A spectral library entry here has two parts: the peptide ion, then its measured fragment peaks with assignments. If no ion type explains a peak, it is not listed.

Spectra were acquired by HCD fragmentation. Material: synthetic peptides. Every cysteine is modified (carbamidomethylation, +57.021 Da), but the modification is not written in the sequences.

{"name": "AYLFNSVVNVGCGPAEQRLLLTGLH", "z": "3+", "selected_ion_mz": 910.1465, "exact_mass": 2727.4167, "mz": [156.077,235.108,207.113,136.076,110.071,348.192,214.119,427.230,120.081,1621.849,326.182,233.165,301.151,262.119,331.140,269.161,1404.794,540.313,349.151,261.160,811.428,202.082,283.140,313.187,1347.775,1050.649,187.108,249.160,1565.828,375.204,277.155,703.401,1564.828,917.986,159.113,967.526,268.166,860.956,169.097,922.583,782.916,702.900,184.072,1250.718,1720.905,674.395,409.220,286.176,251.150,217.097,199.144,141.102,462.236,218.060,271.140,133.043,171.150], "abundance": [100,80,71,32,30,24,20,18,17,15,14,14,11,11,10,10,9,9,8,8,8,7,7,7,7,6,6,5,5,4,4,4,4,4,3,3,3,3,3,3,3,3,3,3,3,2,2,2,2,2,2,2,2,2,2,2,2], "annotation": ["y1","b2","a2","immonium Y","immonium H","b3","y4++","y4","immonium F","y15","y3","int(LF-CO)","int(NSV)","int(FN)","int(FNS-H2O)","y2","y13","y5","int(FNS)","int(LF)","y15++","int(NS)","int(NSV-H2O)","int(VVN)","y12","y9","int(SV)","int(YL-CO)","y14 iso1","int(LFN)","int(YL)","y13++ iso1","y14","y17++","int(SV-CO)","y18++","int(SVV-H2O)","y16++","int(PA)","y8","y14++","y13++","int(NS-H2O)","y11","y16","y12++","y4-H2O","int(SVV)","y2-H2O","b2-H2O","int(VV)","int(PA-CO)","int(LFNS)","int(GC)","int(NVG)","immonium C(cam)","int(VV-CO)"]}
Reliability: near certain, 99%